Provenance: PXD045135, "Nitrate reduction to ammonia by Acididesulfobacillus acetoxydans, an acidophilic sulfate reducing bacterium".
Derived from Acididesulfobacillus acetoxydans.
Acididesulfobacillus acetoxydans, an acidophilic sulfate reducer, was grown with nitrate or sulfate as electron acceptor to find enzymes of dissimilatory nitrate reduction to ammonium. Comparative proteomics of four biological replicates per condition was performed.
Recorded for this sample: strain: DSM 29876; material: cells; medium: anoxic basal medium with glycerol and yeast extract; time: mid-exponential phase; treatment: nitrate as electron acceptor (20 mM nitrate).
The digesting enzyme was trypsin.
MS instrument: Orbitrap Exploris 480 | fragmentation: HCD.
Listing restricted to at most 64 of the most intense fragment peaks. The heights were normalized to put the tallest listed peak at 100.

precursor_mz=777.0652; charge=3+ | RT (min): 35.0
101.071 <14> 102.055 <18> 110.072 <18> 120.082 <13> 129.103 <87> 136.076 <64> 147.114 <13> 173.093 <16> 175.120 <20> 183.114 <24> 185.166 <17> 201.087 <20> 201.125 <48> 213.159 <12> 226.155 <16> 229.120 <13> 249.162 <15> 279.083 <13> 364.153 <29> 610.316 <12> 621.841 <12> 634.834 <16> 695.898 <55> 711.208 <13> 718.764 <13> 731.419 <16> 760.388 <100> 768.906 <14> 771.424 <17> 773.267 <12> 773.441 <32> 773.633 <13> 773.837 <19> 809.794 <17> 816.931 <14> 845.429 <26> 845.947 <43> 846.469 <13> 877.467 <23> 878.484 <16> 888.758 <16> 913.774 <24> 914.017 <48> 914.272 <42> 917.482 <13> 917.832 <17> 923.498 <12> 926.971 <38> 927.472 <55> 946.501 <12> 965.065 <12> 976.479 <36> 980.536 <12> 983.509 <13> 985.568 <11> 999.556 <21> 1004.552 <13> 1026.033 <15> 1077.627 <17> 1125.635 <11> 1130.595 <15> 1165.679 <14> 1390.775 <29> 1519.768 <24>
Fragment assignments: 175.120 y1 +R | 999.556 y7 | 1130.595 y8 +M | 1519.768 y11 +PYE | 760.388 y11 2+ | 816.931 y12 2+ +L | 845.429 y13 2+ +G | 926.971 y14 2+ +Y | 983.509 y15 2+ +I | 201.087 b2 +EA | 364.153 b3 +Y | 102.055 a1 | 173.093 a2 | 136.076 imm Y | 927.472 y14 2+ iso1
Rank 1: EAYIYGLPYEMYEKYKIR
Confidence: 0.99
Alternative assignments: none found
Mods: none; Explained intensity: 32%; Bonds covered: 9 of 17; Source protein: Acetate kinase (ackA, A0A8S0Y446); Protein's organism: Acididesulfobacillus acetoxydans; Order taken from the database: E1-A2, P8-E10, Y12-I17